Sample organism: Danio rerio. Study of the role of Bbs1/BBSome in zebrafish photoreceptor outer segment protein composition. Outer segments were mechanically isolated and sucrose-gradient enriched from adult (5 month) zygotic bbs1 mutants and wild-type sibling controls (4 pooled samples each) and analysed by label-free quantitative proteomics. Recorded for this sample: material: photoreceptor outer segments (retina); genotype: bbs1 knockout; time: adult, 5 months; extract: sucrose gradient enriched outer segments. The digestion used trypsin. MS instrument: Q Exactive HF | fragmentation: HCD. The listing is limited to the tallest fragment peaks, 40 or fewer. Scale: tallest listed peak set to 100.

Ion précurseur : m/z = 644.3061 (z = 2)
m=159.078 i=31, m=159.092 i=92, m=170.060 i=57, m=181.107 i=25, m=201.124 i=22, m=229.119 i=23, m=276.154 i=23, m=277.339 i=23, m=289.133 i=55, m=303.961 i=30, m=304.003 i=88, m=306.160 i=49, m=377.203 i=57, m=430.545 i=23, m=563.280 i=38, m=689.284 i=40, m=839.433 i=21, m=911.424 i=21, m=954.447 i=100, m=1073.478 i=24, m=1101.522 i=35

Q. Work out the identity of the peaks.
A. 159.09 (imm(W)) | 276.15 (y2) | 306.16 (a2) | 377.20 (y3) | 563.28 (y4) | 839.43 (y6) | 954.45 (y7) | 1101.52 (y8)

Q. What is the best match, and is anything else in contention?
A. WFDYLWTEK (99%)

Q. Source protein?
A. Cyclic nucleotide-gated channel cone photoreceptor subunit alpha isoform X1 (cnga3a, A0A8M2BDH8), residues 513 to 521.

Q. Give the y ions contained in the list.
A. y2, y3, y4, y6, y7 and y8.